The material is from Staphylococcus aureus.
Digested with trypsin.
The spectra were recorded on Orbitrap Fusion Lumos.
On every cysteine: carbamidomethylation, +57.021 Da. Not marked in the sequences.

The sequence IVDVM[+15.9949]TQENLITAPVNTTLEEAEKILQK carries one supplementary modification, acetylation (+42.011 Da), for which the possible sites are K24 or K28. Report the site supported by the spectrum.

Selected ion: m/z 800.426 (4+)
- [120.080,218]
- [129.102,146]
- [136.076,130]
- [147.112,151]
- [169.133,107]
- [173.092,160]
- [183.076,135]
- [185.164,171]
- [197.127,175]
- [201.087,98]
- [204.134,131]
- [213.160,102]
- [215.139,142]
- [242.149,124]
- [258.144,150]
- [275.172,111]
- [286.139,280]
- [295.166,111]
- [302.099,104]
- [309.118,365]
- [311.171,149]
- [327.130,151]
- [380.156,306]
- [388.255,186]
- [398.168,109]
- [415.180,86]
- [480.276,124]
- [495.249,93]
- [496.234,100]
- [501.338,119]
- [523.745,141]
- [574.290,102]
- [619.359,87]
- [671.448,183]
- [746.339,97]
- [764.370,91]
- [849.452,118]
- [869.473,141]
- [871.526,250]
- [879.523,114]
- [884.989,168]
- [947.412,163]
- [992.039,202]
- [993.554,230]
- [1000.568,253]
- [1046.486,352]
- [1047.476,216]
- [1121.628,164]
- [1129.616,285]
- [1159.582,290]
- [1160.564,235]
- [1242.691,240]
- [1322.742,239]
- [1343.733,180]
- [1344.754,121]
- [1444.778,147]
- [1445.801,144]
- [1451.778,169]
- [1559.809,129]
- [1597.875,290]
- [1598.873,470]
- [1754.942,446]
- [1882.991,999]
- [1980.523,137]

For y1 at 147.112, y3 at 388.255 and y4 at 501.338, K24 gives a match and placement on K28 gives none. The modified residue is K24: IVDVM[+15.9949]TQENLITAPVNTTLEEAEK[+42.0106]ILQK.

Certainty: 90%
Fragment ions:
- y1-H2O, 129.10
- y1, 147.11
- a2, 185.16
- b2, 213.16
- y2-NH3, 258.14
- y2, 275.17
- PVN internal, 311.17
- y3, 388.26
- y4, 501.34
- b5, 574.29
- y5, 671.45
- y15-NH3++, 869.47
- y7, 871.53
- y8, 1000.57
- b9, 1046.49
- y9, 1129.62
- b10, 1159.58
- y10, 1242.69
- y11, 1343.73
- y12, 1444.78
- y15, 1754.94